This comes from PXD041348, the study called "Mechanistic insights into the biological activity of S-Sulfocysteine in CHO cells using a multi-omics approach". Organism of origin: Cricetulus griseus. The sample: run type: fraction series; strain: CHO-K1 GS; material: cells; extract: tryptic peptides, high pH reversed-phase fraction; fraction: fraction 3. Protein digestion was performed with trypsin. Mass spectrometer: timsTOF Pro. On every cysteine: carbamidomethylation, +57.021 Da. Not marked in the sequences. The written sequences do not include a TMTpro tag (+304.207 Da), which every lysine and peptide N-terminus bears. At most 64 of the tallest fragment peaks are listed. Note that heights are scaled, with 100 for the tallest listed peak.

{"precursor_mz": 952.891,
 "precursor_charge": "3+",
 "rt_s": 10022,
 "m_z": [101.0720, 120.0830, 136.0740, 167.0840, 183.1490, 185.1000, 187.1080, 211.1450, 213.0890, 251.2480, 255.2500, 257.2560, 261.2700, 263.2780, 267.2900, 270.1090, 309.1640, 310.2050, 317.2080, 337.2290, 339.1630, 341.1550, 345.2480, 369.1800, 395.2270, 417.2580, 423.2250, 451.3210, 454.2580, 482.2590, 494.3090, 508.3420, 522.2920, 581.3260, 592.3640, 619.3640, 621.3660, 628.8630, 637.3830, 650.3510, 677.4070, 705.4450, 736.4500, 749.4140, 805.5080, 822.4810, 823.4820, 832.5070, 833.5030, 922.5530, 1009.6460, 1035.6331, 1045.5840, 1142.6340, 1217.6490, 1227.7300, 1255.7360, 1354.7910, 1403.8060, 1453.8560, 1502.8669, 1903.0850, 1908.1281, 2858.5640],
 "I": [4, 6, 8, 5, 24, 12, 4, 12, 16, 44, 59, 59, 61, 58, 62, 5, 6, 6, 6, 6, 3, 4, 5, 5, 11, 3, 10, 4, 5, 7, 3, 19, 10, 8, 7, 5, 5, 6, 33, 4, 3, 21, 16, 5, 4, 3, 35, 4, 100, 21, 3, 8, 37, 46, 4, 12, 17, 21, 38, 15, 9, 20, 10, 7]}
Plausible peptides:
  SLSLQPDPIVVPGDVIVSVEGK, 99%
PTMs: only the fixed ones
Elemental formula: C117[13C]14H220N26[15N]4O39
Explained intensity: 48%
Order not fixed by the main ion series: L2-S3, P6-D7, I9-V10, P12-V15
Fragment matches:
  833.5030 b5
  1142.6340 b8
  1403.8060 y11
  1045.5840 b7
  823.4820 y5
  637.3830 y3
  183.1490 internal PI-CO
  705.4450 b4
  1354.7910 b10
  922.5530 y6
  508.3420 y2
  736.4500 y4
  1453.8560 b11
  211.1450 internal PI
  423.2250 internal PDPI
  522.2920 internal PDPIV
  1502.8669 y12
  1035.6331 y7
  581.3260 internal PGDVIV
  482.2590 internal PGDVI
  592.3640 b3
  270.1090 internal PGD
  187.1080 internal VS
  805.5080 a5
  451.3210 y1
  101.0720 Q immonium
  822.4810 y21^3